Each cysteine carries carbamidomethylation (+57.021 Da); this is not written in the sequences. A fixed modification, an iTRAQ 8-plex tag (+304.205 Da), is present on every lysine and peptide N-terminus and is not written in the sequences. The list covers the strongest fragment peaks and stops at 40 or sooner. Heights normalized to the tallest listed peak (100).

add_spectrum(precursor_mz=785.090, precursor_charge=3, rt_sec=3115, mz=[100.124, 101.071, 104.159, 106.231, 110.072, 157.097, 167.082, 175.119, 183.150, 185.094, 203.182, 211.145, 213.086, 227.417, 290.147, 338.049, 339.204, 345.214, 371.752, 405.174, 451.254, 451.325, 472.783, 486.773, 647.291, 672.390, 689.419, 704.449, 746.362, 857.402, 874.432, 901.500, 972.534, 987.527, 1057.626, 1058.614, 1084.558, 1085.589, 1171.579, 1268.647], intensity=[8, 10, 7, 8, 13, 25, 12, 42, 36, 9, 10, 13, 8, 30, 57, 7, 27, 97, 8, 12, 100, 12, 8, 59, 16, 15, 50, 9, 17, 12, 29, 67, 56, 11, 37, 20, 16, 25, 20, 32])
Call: RLDPDAIPSPIQVIEDDR
Est. probability: 50%
Next best: RIDPDAIPSPIQVIEDDR [50%]
I/L variants: identical fragment masses.
Precursor neutral mass: 2352.248 Da
Fragment ions (first sequence):
- Imm-Q, 101.071
- y1, 175.119
- int. IP-28, 183.150
- int. IP, 211.145
- int. DP, 213.086
- y2, 290.147
- int. PIQ, 339.204
- b3^2, 345.214
- y3, 405.174
- b5^2, 451.254
- b6^2, 486.773
- y5, 647.291
- b3-17, 672.390
- b3, 689.419
- y6, 746.362
- y7-17, 857.402
- y7, 874.432
- b5, 901.500
- b6, 972.534
- y8, 987.527
- y9, 1084.558
- y10, 1171.579
- y11, 1268.647

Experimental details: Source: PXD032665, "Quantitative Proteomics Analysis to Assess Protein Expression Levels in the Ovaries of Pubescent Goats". This one is from Capra hircus. Protein digestion was performed with trypsin. Recorded on Q Exactive HF.